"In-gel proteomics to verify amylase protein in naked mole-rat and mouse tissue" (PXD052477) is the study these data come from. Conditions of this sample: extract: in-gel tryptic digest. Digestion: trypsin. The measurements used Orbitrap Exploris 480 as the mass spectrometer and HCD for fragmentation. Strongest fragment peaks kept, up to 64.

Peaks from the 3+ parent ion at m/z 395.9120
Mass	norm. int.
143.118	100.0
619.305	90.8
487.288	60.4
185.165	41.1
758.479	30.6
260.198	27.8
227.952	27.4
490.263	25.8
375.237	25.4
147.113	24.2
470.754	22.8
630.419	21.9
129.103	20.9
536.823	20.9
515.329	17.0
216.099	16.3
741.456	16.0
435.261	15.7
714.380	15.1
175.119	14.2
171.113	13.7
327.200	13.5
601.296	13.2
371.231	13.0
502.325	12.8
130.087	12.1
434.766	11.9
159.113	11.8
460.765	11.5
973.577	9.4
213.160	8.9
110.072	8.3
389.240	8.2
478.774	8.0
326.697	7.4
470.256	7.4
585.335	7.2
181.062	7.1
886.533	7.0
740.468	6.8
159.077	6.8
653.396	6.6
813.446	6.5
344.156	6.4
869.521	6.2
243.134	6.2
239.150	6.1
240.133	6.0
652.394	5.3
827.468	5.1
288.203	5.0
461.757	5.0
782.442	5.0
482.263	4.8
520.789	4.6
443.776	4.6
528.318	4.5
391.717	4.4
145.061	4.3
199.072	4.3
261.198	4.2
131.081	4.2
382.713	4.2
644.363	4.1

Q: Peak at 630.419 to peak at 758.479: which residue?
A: The interval measures 128.060 and matches glutamine (Q), residue mass 128.059.

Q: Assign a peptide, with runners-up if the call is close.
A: IVSQQKLELK
Reliability: 0.99

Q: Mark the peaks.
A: 129.10 is y1-18, 130.09 is y1-17, 147.11 is y1, 185.17 is a2, 213.16 is b2, 260.20 is y2, 344.16 is SQQ internal, 371.23 is y3-18, 389.24 is y3, 434.77 is y7-18(2+), 435.26 is y7-17(2+), 443.78 is y7(2+), 478.77 is y8-17(2+), 487.29 is y8(2+), 502.33 is y4, 536.82 is y9(2+), 630.42 is y5, 740.47 is y6-18, 741.46 is y6-17, 758.48 is y6, 886.53 is y7, 973.58 is y8

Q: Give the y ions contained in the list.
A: y1, y2, y3, y4, y5, y6, y7, y8 and y9.

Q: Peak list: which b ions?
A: b2.

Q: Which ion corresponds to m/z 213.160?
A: You are looking at b2 at m/z 213.160, which corresponds to the first 2 residues (IV), charge 1+.